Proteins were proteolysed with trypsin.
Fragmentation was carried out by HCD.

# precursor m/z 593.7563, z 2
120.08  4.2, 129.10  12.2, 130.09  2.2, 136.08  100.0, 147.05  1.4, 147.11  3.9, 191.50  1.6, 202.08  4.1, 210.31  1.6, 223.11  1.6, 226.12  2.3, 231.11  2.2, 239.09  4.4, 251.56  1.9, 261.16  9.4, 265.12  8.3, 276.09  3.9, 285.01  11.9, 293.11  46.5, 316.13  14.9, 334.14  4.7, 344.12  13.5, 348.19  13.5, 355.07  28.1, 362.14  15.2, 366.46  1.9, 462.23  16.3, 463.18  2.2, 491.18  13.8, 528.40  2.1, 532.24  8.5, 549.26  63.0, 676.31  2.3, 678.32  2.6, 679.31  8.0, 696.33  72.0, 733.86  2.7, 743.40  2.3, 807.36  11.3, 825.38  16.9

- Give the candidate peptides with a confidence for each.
  (-17.03)-QSYEFSNSNK (near certain)

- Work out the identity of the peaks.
  136.08,Y immonium
696.33,y6
549.26,y5
293.11,int. YE
825.38,y7
462.23,y4
362.14,b3
491.18,b4
348.19,y3
344.12,b3-H2O
129.10,y1-H2O
807.36,y7-H2O
261.16,y2
532.24,y5-NH3
265.12,int. YE-CO
679.31,y6-NH3
334.14,a3
120.08,F immonium
202.08,int. SN
147.11,y1
678.32,y6-H2O
130.09,y1-NH3